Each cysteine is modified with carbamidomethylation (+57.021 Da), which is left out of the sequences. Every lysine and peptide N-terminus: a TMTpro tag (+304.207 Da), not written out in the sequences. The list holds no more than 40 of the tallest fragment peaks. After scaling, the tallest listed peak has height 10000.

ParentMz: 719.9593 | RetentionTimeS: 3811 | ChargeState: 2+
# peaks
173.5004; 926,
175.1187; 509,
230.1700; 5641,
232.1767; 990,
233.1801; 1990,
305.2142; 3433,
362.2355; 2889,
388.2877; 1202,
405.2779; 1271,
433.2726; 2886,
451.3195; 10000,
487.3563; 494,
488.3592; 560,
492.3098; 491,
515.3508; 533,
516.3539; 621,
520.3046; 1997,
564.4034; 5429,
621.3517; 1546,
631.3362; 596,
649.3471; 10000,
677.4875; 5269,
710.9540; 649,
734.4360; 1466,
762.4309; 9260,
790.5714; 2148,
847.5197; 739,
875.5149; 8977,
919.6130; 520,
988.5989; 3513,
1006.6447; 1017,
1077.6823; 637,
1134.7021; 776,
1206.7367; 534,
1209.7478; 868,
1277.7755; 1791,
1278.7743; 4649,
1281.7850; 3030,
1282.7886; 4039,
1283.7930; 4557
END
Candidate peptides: {"GASEILLK": 0.50, "GASEIILK": 0.50}
I/L variants: identical fragment masses.
Neutral mass: 1437.904 Da
Peaks accounted for (first sequence):
305.2142: cleaved tag
362.2355: b1
405.2779: a2
433.2726: b2
451.3195: y1
492.3098: a3
520.3046: b3
564.4034: y2
621.3517: a4
631.3362: b4-18
649.3471: b4
677.4875: y3
710.9540: precursor-18^2+
734.4360: a5
762.4309: b5
790.5714: y4
847.5197: a6
875.5149: b6
919.6130: y5
988.5989: b7
1006.6447: y6
1077.6823: y7

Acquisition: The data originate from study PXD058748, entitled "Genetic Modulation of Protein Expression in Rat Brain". The sample was sourced from Rattus norvegicus. Digested with trypsin. For these measurements the instrument was Orbitrap Fusion and fragmentation was done by HCD.